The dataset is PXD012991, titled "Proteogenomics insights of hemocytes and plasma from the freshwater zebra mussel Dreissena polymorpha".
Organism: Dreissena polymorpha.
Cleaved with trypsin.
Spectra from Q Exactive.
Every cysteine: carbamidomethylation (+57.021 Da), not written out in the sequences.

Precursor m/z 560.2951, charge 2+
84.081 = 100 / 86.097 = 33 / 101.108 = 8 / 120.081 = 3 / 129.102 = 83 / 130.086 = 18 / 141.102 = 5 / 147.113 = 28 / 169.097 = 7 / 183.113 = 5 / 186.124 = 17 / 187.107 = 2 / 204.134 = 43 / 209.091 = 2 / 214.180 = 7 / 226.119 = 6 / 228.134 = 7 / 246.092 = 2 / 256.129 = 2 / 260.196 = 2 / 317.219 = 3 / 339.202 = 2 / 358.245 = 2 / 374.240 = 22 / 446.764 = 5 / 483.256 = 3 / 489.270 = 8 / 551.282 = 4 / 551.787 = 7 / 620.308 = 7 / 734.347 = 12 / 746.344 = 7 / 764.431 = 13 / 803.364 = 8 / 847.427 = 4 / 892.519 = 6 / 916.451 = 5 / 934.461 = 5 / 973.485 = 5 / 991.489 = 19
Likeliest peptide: KGSINMDGLGK
How sure: 99%
Also possible: none close
Modifications: none
Calculated monoisotopic mass: 1118.5754 Da
Bond coverage: 10 of 10
Protein match: phosphoenolpyruvate carboxykinase (GTP) (DPMN_174514, A0A9D4E6I1)
Observed mass: 1118.576 Da
Ion assignments: 147.113 [y1 +K], 204.134 [y2 +G], 317.219 [y3 +L], 374.240 [y4 +G], 489.270 [y5 +D], 620.308 [y6 +M], 734.347 [y7 +N], 847.427 [y8 +I], 934.461 [y9 +S], 991.489 [y10 +G], 186.124 [b2 +KG], 746.344 [b7], 803.364 [b8 +G], 916.451 [b9 +L], 973.485 [b10 +G], 129.102 [y1-H2O], 130.086 [y1-NH3], 187.107 [y2-NH3], 169.097 [b2-NH3], 256.129 [b3-NH3], 483.256 [b5-NH3], 101.108 [a1], 551.282 [p-H2O(2+)], 551.787 [p-NH3(2+)], 228.134 [int. IN], 246.092 [int. NM], 84.081 [imm K-NH3], 86.097 [imm L/I]